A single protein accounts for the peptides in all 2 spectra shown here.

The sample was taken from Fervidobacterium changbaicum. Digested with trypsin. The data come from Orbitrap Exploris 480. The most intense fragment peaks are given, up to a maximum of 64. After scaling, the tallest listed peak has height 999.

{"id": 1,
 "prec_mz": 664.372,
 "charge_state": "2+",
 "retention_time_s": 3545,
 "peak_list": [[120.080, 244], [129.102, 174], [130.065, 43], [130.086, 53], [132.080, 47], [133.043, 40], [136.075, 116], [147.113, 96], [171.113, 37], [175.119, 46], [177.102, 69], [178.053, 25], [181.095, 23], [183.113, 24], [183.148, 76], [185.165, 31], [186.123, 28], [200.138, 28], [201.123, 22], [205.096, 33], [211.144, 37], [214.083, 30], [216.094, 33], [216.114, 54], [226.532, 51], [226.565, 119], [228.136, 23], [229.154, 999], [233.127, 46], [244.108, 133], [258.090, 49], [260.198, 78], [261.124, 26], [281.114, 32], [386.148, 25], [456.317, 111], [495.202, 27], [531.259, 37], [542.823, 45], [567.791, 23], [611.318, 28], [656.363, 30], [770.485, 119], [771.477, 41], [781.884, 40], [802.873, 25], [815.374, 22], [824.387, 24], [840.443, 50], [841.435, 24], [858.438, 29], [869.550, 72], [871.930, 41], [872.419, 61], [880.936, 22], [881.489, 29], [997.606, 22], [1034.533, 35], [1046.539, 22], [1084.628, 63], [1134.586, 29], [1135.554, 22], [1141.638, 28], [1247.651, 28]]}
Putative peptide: GWSQVGKEPVLK
ID confidence: 99%
Next best: none found
Fragment matches: {"147.11": "y1", "260.20": "y2", "456.32": "y4", "770.49": "y7", "869.55": "y8", "997.61": "y9", "1084.63": "y10", "542.82": "y10(2+)", "244.11": "b2", "872.42": "b8", "129.10": "y1-H2O", "130.09": "y1-NH3", "216.11": "a2"}

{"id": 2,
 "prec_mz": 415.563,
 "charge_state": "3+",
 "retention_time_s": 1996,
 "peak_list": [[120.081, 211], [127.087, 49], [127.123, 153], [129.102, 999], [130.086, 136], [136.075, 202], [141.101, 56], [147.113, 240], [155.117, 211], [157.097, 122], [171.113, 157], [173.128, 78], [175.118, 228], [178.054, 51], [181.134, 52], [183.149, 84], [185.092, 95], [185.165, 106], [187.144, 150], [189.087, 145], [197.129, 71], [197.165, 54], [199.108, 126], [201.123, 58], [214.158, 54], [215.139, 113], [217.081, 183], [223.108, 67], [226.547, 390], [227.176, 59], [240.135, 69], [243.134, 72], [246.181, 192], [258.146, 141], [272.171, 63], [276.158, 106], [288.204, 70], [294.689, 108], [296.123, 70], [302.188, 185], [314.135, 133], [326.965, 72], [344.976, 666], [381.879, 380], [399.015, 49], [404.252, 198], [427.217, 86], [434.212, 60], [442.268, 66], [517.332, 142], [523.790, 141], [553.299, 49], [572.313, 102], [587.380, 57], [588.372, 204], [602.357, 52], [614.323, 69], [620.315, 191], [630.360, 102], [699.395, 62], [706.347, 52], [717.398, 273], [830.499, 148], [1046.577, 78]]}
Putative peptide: TPSELEALKEK
ID confidence: 99%
Next best: none found
Fragment matches: {"147.11": "y1", "276.16": "y2", "404.25": "y3", "517.33": "y4", "588.37": "y5", "294.69": "y5(2+)", "830.50": "y7", "1046.58": "y9", "523.79": "y9(2+)", "572.31": "y10(2+)", "381.88": "y10(3+)", "199.11": "b2", "129.10": "y1-H2O", "130.09": "y1-NH3", "699.40": "y6-H2O", "171.11": "a2", "258.15": "a3", "296.12": "internal-PSE-H2O", "314.14": "internal-PSE", "427.22": "internal-PSEL", "442.27": "internal-EALK"}

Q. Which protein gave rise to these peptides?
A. ABC transporter permease (CBS1_10000, A0ABX5QU59).

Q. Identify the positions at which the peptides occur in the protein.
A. TPSELEALKEK (49-59), GWSQVGKEPVLK (83-94).

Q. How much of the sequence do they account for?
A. 23 of 345 amino acid residues (7%).